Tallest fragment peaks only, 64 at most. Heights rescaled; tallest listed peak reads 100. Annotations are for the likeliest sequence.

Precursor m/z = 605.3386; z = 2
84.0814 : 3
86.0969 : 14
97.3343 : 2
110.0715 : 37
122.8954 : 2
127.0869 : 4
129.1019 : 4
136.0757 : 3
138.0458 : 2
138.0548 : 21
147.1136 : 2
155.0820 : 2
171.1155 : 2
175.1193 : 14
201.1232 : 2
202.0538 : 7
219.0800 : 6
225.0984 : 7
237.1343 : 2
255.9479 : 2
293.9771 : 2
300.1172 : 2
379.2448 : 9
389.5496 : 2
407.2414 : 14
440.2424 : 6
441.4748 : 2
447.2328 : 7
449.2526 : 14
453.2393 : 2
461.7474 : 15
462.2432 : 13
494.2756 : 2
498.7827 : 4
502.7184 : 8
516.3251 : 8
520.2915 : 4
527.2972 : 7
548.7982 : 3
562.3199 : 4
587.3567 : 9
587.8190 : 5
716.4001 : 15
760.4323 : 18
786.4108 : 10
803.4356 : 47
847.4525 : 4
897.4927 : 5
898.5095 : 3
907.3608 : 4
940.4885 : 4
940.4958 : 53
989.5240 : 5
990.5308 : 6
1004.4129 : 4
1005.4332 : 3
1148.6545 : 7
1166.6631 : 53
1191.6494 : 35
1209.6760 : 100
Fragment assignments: {"86.10": "imm L/I", "110.07": "imm H", "171.12": "b2", "175.12": "y1", "379.24": "a4", "407.24": "b4", "461.75": "b9++", "462.24": "y8-NH3++", "494.28": "b5", "516.33": "y4", "520.29": "y9++", "548.80": "y10++", "587.36": "y5", "716.40": "y6", "786.41": "y7-NH3", "803.44": "y7", "940.50": "y8", "1209.68": "p"}
Leading candidate: LGVHSEAGK[Carbamyl]LR (0.85)
Molecular formula: C51H88N18O16
Calculated mass: 1208.6626 Da
Precursor mass error: +0.1 ppm
Protein: Arginine deiminase (arcA, P13981)
Organism: Pseudomonas aeruginosa
Observed mass: 1208.663 Da
Residues the ladder does not order: G8-K9

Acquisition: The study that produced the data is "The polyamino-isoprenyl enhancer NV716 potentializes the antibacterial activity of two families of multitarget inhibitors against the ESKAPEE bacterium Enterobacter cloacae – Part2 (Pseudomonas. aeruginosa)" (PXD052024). The sample is from Pseudomonas aeruginosa BWHPSA046. Sample conditions: strain: PAO1; material: total cell lysate; extract: streptavidin enrichment of desthiobiotin-clicked proteins. Digested with trypsin. The instrument used was Q Exactive Plus. Fragment m/z values are singly charged equivalents where a charge could be assigned, and as recorded otherwise.